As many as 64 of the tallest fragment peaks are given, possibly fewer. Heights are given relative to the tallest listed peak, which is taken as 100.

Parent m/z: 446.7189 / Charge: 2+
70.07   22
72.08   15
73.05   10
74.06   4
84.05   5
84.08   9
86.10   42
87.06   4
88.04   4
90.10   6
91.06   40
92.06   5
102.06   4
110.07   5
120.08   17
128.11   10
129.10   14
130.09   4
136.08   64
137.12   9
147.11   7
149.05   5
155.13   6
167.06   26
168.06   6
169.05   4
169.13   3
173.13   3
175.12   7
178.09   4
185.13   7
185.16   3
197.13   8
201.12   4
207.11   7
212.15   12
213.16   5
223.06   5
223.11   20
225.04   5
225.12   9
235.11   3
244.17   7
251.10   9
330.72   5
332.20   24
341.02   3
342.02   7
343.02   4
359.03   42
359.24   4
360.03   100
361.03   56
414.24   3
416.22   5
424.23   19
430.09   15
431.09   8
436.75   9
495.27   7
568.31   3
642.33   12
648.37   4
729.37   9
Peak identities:
| m/z | ion |
|---|---|
| 136.08 | Imm-Y |
| 70.07 | Imm-P |
| 223.11 | a2 |
| 424.23 | y4 |
| 120.08 | Imm-F |
| 642.33 | y6 |
| 212.15 | y2 |
| 251.10 | b2 |
| 729.37 | y7 |
| 137.12 | y1-H2O |
| 495.27 | y5 |
| 155.13 | y1 |
| 88.04 | Imm-D |
Call: YSFAPDGK[Label:13C(6)15N(2)]
Reliability: fairly confident
Mods: a heavy SILAC label on K8 | Theoretical neutral mass: 891.4218 Da | Intensity explained: 26% | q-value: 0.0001

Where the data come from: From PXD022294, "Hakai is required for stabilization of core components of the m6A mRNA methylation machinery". Organism: Drosophila melanogaster. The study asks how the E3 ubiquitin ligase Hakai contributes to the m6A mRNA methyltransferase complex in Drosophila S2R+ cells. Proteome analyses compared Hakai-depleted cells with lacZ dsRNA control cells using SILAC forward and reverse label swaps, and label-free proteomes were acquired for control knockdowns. Recorded for this sample: strain: S2R+; material: cells; silac mix: Hakai knockdown (heavy) vs lacZ control knockdown (light), forward. The protease used was trypsin. The peptide ions were fragmented by HCD; the mass spectrometer was Q Exactive Plus.